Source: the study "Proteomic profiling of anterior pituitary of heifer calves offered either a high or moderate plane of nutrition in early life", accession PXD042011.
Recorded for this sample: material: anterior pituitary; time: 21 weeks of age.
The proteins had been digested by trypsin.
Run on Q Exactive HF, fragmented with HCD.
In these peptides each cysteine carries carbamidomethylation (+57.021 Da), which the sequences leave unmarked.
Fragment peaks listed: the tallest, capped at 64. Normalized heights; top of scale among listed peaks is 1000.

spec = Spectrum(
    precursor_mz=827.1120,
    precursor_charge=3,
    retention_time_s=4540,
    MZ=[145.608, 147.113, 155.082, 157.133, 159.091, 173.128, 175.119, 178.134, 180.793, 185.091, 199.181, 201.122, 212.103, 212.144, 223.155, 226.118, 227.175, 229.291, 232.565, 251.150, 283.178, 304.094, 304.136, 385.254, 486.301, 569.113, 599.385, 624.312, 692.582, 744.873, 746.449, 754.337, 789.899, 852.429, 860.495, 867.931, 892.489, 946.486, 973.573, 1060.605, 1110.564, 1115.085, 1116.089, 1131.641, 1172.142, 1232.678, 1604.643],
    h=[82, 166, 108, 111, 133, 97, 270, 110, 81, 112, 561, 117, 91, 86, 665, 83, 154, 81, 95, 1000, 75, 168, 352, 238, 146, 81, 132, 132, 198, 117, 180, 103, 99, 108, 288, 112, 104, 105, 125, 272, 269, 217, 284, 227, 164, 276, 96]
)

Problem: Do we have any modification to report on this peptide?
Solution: No.

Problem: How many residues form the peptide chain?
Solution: The peptide is 22 residues long.

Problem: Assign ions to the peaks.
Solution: y1 (175.119) | y3 (385.254) | y4 (486.301) | y5 (599.385) | y6 (746.449) | y7 (860.495) | y8 (973.573) | y9 (1060.605) | y10 (1131.641) | y11 (1232.678) | y20++ (1115.085) | b2 (251.150) | b10 (1110.564) | b11++ (624.312) | b14-H2O++ (744.873) | a2 (223.155) | internal-SI-CO (173.128) | internal-SI (201.122)

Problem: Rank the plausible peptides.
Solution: HLGAAERDFIHTASINFLTPLR
Confidence: 99%

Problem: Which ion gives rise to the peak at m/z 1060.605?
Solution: m/z 1060.605 is identified as y9, representing the last 9 residues (SINFLTPLR), charge 1+.

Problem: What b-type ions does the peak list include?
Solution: b2, b10 and b11.

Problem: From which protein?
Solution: Endophilin-B2 (SH3GLB2, Q08DK5), residues 124 to 145.